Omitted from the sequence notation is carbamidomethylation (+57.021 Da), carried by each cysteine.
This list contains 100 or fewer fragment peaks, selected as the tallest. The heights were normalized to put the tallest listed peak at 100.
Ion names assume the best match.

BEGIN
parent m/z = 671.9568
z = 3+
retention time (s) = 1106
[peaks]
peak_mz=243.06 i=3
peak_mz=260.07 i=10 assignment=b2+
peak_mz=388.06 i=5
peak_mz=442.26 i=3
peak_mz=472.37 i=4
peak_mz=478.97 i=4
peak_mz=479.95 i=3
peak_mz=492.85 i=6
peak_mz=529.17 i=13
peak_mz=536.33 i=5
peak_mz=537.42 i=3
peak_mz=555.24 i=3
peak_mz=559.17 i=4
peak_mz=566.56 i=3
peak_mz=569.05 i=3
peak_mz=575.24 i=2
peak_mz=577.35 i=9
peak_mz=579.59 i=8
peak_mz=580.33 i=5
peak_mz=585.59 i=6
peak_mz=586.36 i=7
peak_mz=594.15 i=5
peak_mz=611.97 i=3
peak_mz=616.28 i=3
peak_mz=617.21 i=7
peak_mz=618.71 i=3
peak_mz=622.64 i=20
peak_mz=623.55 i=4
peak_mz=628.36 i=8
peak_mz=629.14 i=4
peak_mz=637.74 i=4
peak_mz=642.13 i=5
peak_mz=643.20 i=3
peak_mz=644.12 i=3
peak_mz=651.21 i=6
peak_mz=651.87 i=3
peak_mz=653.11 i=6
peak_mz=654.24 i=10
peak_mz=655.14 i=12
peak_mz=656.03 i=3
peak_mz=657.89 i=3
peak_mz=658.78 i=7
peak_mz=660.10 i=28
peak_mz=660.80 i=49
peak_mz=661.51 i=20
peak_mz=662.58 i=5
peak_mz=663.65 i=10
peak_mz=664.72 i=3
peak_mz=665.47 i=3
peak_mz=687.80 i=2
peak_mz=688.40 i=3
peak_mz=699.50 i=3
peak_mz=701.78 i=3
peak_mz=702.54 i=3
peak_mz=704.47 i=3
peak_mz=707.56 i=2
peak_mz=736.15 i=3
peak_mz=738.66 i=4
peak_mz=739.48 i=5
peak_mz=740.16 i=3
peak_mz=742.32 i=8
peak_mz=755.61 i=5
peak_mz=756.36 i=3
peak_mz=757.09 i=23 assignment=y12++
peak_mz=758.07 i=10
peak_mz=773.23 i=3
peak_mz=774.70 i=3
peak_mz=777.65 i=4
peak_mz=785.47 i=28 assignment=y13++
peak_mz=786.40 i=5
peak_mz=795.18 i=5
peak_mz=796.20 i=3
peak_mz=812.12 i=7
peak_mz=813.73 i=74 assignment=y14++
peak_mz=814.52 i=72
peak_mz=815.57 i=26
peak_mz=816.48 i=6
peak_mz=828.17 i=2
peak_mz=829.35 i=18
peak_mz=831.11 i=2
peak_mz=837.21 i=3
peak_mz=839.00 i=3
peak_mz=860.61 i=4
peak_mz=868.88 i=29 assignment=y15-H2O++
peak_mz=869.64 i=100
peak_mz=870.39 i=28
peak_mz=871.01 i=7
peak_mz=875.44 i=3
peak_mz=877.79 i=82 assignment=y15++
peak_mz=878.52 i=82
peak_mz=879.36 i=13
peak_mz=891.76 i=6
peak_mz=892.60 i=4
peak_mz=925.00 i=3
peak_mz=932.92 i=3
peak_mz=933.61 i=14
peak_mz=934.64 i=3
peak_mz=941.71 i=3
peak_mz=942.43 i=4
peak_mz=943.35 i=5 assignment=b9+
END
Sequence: MQQGGPNDDDMAEFFRR [high]
Mods: none
Molecular formula: C83H124N26O29S2
Calculated monoisotopic mass: 2012.8469 Da
Precursor mass error: +0.8 ppm
Explained intensity: 23%
Cleavages seen: 5 of 16
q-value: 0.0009
Measured neutral mass: 2012.849 Da

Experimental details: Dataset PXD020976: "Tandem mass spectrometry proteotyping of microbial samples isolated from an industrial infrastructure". Microbial isolates from water of two industrial radionuclide storage pools were cultured and identified by tandem mass spectrometry proteotyping (phylopeptidomics). Each isolate proteome was analysed to determine its taxonomy, with no experimental comparison between conditions. Protein digestion was performed with trypsin. MS used: LTQ Orbitrap. Expect fragment mass errors of up to 0.5 m/z.